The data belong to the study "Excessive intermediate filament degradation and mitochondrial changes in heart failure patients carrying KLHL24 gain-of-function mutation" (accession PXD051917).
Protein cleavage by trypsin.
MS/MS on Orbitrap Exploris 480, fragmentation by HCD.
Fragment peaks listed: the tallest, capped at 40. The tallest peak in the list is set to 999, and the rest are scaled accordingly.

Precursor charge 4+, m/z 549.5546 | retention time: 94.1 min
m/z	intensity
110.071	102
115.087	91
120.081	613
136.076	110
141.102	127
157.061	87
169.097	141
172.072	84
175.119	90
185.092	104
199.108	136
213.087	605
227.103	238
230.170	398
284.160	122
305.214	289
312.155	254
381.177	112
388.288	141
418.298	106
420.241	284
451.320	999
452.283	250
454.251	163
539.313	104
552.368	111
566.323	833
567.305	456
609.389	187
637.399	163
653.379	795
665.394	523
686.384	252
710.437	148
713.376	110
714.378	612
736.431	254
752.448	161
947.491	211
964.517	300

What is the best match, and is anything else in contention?
  [TMTpro]-FNVANGGPAPDVVSDK[TMTpro] - almost certain

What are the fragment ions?
120.081: Imm-F
141.102: PA-CO internal
169.097: PA internal
172.072: NG internal
185.092: PD-CO internal
213.087: PD internal
305.214: whole tag
312.155: PDV internal
381.177: PAPD internal
451.320: y1
452.283: b1
566.323: b2
637.399: a3
653.379: y3
665.394: b3
736.431: b4
752.448: y4
947.491: b7-NH3
964.517: b7

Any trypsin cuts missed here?
No site was missed.